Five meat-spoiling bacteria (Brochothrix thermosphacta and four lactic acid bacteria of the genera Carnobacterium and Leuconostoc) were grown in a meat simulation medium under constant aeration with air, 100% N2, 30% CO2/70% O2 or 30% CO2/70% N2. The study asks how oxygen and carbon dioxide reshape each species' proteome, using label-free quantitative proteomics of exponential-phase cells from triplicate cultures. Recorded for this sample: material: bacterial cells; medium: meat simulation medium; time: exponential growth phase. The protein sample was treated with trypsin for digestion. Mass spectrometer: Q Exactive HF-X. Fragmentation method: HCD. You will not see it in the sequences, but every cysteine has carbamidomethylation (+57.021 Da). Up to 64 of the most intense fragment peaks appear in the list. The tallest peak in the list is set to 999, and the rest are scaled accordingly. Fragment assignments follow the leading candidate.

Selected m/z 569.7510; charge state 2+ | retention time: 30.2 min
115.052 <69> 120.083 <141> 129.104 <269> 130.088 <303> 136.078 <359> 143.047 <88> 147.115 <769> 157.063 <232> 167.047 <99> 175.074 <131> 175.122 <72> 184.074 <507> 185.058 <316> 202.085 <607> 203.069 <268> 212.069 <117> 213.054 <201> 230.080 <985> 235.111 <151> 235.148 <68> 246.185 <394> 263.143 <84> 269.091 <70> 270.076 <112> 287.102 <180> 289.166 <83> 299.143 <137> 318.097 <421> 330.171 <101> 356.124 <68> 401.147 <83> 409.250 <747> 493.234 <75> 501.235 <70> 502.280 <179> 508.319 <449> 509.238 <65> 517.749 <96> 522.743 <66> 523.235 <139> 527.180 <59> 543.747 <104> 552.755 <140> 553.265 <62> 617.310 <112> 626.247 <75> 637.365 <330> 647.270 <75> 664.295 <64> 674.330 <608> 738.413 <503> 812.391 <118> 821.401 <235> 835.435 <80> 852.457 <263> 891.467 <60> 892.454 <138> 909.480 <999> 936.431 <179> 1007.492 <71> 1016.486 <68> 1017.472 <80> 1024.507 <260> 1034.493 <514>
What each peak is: y1 +R = 175.122, y2 +N = 289.166, y4 +NV = 502.280, y5 +D = 617.310, y6 +G = 674.330, y7 +F = 821.401, y8 +D = 936.431, b2 +SD = 203.069, b3 +D = 318.097, b2-H2O = 185.058, a2 = 175.074, Imm-F = 120.083
Leading candidate: SDDFGDNVNR 99%
Modified residues: none; Molecular formula: C45H67N15O20; Calculated monoisotopic mass: 1137.4687 Da; Precursor mass error: +16.5 ppm; Bonds covered: 7 of 9; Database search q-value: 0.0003; Protein's organism: Carnobacterium maltaromaticum; Precursor neutral mass: 1137.487 Da
Further peaks fit a co-eluting peptide: NDGNTEVYVK (2+, m/z 569.78): y1 = 147.115, b2 = 230.080, y2 = 246.185, b3 = 287.102, b4 = 401.147, y3 = 409.250, y4 = 508.319, y5 = 637.365, y6 = 738.413, y7 = 852.457, y8 = 909.480, y9 = 1024.507